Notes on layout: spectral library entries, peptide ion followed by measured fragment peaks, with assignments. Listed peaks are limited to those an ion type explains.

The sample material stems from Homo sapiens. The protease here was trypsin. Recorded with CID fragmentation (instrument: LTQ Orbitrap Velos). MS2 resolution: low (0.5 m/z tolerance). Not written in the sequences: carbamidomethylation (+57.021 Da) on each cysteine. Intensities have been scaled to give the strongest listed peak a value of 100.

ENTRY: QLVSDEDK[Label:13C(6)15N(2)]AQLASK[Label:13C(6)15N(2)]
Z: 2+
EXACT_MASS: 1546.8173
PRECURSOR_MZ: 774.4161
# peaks
313.23 = 33 [a3 or y3]
426.32 = 34 [y4]
554.38 = 28 [y5]
604.24 = 23 [y11 2+]
625.35 = 92 [y6]
654.03 = 85 [y12 2+ or b12 2+]
710.39 = 34 [y13 2+]
876.53 = 46 [y8]
1005.53 = 52 [y9]
1120.62 = 23 [y10]
1207.56 = 84 [y11]
1208.54 = 55 [y11 13C]
1306.60 = 100 [y12]
1307.58 = 47 [y12 13C]
Confidence: 99%

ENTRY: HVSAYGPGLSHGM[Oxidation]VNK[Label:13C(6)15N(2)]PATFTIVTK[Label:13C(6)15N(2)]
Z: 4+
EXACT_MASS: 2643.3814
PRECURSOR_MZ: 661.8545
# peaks
209.12 = 19 [a2]
237.15 = 27 [b2]
485.25 = 28 [b10 2+]
561.32 = 44 [y10 2+]
588.49 = 27 [y16 3+]
626.21 = 18 [y17 3+]
696.67 = 33 [y20 3+ or b14-H2O 2+]
705.43 = 22 [b14 2+]
712.19 = 18 [b7]
716.41 = 26 [y6]
750.77 = 41 [y21 3+]
762.44 = 24 [b15 2+]
769.31 = 22 [b8]
770.22 = 35 [y14 2+]
803.39 = 100 [y23 3+]
817.45 = 19 [y7]
838.53 = 26 [y15 2+]
869.95 = 40 [b17-H2O 2+]
882.09 = 31 [y16 2+]
985.44 = 71 [y9]
986.48 = 45 [y9 13C]
1015.75 = 40 [y19 2+]
Confidence: 99%

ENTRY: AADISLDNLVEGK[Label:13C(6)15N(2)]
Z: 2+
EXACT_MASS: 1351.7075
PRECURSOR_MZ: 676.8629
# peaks
258.15 = 16 [b3]
341.29 = 16 [y3]
440.24 = 32 [y4]
553.33 = 24 [y5]
641.29 = 38 [y12 2+]
782.38 = 100 [y7]
783.41 = 25 [y7 13C]
895.43 = 47 [y8]
896.48 = 28 [y8 13C]
913.41 = 16 [b9]
982.50 = 91 [y9]
983.46 = 56 [y9 13C]
1012.58 = 14 [b10]
1141.51 = 12 [b11]
1210.71 = 16 [y11]
Confidence: 99%

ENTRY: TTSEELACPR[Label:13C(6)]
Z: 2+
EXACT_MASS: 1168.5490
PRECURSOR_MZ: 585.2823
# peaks
278.28 = 24 [y2]
438.28 = 97 [y3]
439.30 = 14 [y3 13C]
509.15 = 100 [y4]
510.21 = 20 [y4 13C]
622.26 = 69 [y5]
643.26 = 18 [b6-H2O]
714.34 = 20 [b7-H2O]
732.31 = 19 [b7]
751.45 = 52 [y6]
880.49 = 22 [y7]
967.28 = 63 [y8]
968.43 = 21 [y8 13C]
Confidence: 99%